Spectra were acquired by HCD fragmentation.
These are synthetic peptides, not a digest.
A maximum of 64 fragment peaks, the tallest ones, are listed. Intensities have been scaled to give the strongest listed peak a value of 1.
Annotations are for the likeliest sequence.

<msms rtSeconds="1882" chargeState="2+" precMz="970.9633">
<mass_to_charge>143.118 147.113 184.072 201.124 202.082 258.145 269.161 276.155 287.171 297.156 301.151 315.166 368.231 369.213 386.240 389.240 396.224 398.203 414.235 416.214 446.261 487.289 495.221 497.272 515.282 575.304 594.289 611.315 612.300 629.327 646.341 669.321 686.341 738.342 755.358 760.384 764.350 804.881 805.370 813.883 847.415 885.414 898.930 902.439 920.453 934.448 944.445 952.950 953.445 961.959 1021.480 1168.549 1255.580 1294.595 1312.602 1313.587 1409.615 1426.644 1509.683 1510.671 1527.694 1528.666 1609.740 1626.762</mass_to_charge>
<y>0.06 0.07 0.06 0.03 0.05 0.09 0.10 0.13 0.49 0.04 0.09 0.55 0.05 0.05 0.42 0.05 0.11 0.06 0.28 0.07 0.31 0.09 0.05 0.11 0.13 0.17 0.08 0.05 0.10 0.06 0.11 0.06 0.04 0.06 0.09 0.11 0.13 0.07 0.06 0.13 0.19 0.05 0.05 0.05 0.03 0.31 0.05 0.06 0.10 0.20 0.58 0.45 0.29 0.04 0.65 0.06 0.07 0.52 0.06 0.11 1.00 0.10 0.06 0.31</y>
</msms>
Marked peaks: 147.113: y1, 184.072: b3-H2O, 201.124: VT internal, 202.082: b3, 258.145: y2-H2O, 276.155: y2, 287.171: a4, 297.156: b4-H2O, 315.166: b4, 386.240: a5, 389.240: y3, 396.224: b5-H2O, 414.235: b5, 446.261: y4, 487.289: a6, 497.272: b6-H2O, 515.282: b6, 575.304: y5, 611.315: b7-H2O, 612.300: b7-NH3, 629.327: b7, 646.341: y6, 669.321: b8-NH3, 686.341: b8, 760.384: y7, 764.350: y15++, 804.881: y16-H2O++, 805.370: y16-NH3++, 813.883: y16++, 847.415: y8, 898.930: y18++, 902.439: b10-H2O, 920.453: b10, 934.448: y9, 961.959: p-H2O++, 1021.480: y10, 1168.549: y11, 1255.580: y12, 1294.595: y13-H2O, 1312.602: y13, 1409.615: y14-NH3, 1426.644: y14, 1509.683: y15-H2O, 1510.671: y15-NH3, 1527.694: y15, 1609.740: y16-NH3, 1626.762: y16
Best hit: GSGIVTNGSFSSSNAEGLEK 99%
Modifications: none
Calculated mass: 1939.9123 Da
Intensity explained: 88%
Backbone bonds with an ion: 18 of 19
Precursor neutral mass: 1939.912 Da
Residues whose order the peaks leave open: G1-S2